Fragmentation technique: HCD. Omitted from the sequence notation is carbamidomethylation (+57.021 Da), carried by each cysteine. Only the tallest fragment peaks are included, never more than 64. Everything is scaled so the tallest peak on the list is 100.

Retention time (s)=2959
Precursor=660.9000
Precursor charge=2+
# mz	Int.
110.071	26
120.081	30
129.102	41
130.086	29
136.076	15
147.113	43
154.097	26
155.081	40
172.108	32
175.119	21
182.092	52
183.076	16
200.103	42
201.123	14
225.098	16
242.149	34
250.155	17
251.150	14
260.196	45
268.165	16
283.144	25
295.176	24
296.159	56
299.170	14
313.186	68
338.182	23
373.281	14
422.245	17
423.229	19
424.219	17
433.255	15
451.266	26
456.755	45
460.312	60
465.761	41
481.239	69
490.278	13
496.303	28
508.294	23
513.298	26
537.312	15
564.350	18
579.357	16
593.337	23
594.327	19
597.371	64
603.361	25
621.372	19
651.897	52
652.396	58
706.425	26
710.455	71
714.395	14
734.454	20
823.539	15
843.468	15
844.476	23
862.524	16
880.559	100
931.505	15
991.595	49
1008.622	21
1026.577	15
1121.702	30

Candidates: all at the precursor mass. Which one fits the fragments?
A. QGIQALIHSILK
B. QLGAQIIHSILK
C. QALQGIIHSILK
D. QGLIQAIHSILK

Answer C: QALQGIIHSILK.

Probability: 99%
Fragment ions:
880.559 → y8
710.455 → y6
481.239 → b5-17
313.186 → b3
597.371 → y5
460.312 → y4
652.396 → parent-18^2 13C
296.159 → b3-17
651.897 → parent-18^2
182.092 → b2-18
991.595 → y9-17
260.196 → y2
147.113 → y1
200.103 → b2
465.761 → b9-18^2
129.102 → y1-18
242.149 → internal LQ
172.108 → a2
1121.702 → y10
130.086 → y1-17
496.303 → y9-17^2
110.071 → H immonium
451.266 → internal IIHS
706.425 → b7-18
295.176 → b3-18
338.182 → internal IHS
593.337 → b6-18
1008.622 → y9
594.327 → b6-17
422.245 → b8-18^2
424.219 → b4-17
579.357 → y5-18
225.098 → internal HS
183.076 → b2-17
931.505 → b9-17
823.539 → y7
373.281 → y3
299.170 → internal LQG
251.150 → internal IH
201.123 → internal SI